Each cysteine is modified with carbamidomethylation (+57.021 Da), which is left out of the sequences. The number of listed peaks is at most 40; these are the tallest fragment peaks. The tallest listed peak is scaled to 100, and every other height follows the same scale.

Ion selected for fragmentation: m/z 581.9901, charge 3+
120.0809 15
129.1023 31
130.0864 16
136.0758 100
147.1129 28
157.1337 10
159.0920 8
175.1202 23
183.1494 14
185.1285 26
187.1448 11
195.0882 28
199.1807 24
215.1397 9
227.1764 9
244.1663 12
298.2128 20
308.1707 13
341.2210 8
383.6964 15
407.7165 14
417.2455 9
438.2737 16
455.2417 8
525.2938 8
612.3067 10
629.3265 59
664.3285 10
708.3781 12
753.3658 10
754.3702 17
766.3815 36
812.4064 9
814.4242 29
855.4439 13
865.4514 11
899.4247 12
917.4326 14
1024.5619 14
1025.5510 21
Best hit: ILTTYEETLKNPPPK
Confidence: fairly confident
Molecular formula: C80H130N18O25; Monoisotopic mass: 1742.9455 Da; Precursor mass error: +1.7 ppm; Intensity explained: 32%; Cleavages seen: 5 of 14; Source protein: Peptide alpha-N-acetyltransferase (SEUCBS140593_007364, A0ABP0CDV5); Protein positions: 167-181; Measured neutral mass: 1742.948 Da
Identified fragments:
120.0809 15 unassigned
129.1023 31 y1-18
130.0864 16 y1-17
136.0758 100 imm. Y
147.1129 28 y1
157.1337 10 unassigned
159.0920 8 unassigned
175.1202 23 unassigned
183.1494 14 unassigned
185.1285 26 unassigned
187.1448 11 unassigned
195.0882 28 unassigned
199.1807 24 a2
215.1397 9 unassigned
227.1764 9 b2
244.1663 12 y2
298.2128 20 unassigned
308.1707 13 unassigned
341.2210 8 y3
383.6964 15 unassigned
407.7165 14 unassigned
417.2455 9 unassigned
438.2737 16 y4
455.2417 8 unassigned
525.2938 8 unassigned
612.3067 10 unassigned
629.3265 59 unassigned
664.3285 10 unassigned
708.3781 12 unassigned
753.3658 10 unassigned
754.3702 17 unassigned
766.3815 36 unassigned
812.4064 9 unassigned
814.4242 29 unassigned
855.4439 13 unassigned
865.4514 11 unassigned
899.4247 12 unassigned
917.4326 14 unassigned
1024.5619 14 unassigned
1025.5510 21 unassigned
Looks chimeric with: IALVHPDLER [z=2] - 175.1202 -> y1 | 185.1285 -> b2 | 298.2128 -> b3 | 417.2455 -> y3 | 629.3265 -> y5 | 865.4514 -> y7

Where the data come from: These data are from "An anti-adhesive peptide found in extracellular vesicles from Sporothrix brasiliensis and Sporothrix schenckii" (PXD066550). Source organism: Sporothrix sp. The enzyme used for digestion was trypsin. Spectra were acquired by HCD fragmentation; the instrument was Orbitrap Exploris 480.